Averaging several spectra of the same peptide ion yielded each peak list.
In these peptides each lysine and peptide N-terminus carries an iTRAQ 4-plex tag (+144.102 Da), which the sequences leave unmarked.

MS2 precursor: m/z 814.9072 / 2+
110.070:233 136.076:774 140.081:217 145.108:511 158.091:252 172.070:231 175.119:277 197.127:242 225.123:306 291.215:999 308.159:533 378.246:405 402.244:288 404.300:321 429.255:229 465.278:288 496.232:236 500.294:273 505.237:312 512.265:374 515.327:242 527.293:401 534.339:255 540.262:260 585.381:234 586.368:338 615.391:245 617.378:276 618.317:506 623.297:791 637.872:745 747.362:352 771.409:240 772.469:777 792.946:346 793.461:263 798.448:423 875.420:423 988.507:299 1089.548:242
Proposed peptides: {"MTYTIQELSGGER": "almost certain"}
Theoretical neutral mass: 1627.7998 Da; Intensity explained: 36%; Protein: Structural maintenance of chromosomes protein 3 homolog (PFD0685c, Q8I1U7); Position in protein: 1080-1092; Taxon: Plasmodium falciparum; Order not shown by the fragments: M1-Y3, S9-E12
What each peak is:
Imm-Y 136.076
intact tag 145.108
y1-NH3 158.091
y1 175.119
y5 505.237
a3 512.265
b3 540.262
y6 618.317
b4-H2O 623.297
y7 747.362
y8 875.420
y9 988.507
y10 1089.548

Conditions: The biological material was derived from Plasmodium falciparum. Fragmentation | HCD.